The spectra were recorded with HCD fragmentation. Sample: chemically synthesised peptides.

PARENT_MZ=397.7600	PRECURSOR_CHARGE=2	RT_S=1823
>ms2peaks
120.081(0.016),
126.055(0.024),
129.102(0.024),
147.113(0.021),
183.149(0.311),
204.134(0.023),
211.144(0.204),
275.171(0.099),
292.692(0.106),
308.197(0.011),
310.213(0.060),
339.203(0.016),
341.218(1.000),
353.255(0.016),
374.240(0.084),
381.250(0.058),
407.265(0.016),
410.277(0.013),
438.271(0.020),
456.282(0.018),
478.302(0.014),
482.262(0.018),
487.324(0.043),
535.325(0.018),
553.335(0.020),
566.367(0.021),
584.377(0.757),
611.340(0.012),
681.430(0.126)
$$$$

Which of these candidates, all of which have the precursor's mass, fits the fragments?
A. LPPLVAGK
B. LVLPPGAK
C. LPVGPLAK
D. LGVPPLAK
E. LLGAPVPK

Choice A, LPPLVAGK. Count of matched b and y ions: 11 for A, 4 for B, 7 for C, 3 for D and 3 for E.

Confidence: very high
What each peak is: y(7) 2+ 341.218, y(6) 584.377, a(2) 183.149, b(2) 211.144, y(7) 681.430, y(6) 2+ 292.692, y(3) 275.171, y(4) 374.240, PLV internal 310.213, PLVA internal 381.250, y(5) 487.324, y(1)-H2O 129.102, y(2) 204.134, y(1) 147.113, PLVAG internal 438.271, PPLVAG internal 535.325, PPLV internal 407.265, PPLVA internal 478.302, b(3) 308.197